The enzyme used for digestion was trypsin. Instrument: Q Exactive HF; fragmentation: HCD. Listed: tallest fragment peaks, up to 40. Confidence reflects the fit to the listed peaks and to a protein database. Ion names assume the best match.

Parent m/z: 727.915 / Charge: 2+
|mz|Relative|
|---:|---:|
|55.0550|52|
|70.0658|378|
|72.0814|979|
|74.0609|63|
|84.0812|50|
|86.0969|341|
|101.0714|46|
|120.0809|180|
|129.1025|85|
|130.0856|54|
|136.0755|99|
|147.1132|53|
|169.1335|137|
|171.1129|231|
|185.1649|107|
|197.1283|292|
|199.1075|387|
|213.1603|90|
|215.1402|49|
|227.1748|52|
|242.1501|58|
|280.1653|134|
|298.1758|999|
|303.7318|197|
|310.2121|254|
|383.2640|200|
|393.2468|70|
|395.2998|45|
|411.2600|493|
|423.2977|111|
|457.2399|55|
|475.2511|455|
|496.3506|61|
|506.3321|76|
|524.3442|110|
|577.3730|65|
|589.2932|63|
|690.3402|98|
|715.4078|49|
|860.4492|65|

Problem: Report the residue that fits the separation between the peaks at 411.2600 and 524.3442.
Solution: A difference of 113.0842 is observed; it matches leucine or isoleucine (L/I), residue mass 113.0841.

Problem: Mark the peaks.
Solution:
  147.1132 y1 +K
  475.2511 y5
  589.2932 y6 +N
  690.3402 y7 +T
  860.4492 y9 +GI
  199.1075 b2 +TP
  298.1758 b3 +V
  411.2600 b4 +I
  524.3442 b5 +L
  129.1025 y1-H2O
  130.0856 y1-NH3
  457.2399 y5-H2O
  280.1653 b3-H2O
  393.2468 b4-H2O
  506.3321 b5-H2O
  577.3730 b6-H2O
  74.0609 a1
  171.1129 a2
  383.2640 a4
  496.3506 a5
  169.1335 internal PV-CO
  185.1649 internal VI-CO
  197.1283 internal PV
  213.1603 internal VI
  215.1402 internal IT
  227.1748 internal IL
  242.1501 internal LAG
  310.2121 internal PVI
  423.2977 internal PVIL
  70.0658 imm P
  72.0814 imm V
  84.0812 imm K-NH3
  86.0969 imm L/I

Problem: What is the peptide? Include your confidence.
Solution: TPVILAGITNPSGSK - 99%

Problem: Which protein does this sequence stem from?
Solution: ABC transporter substrate-binding protein (FTRO_0070270, A0A3F3H2K3), residues 118 to 132.

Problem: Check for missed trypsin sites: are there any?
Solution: Missed sites: 0.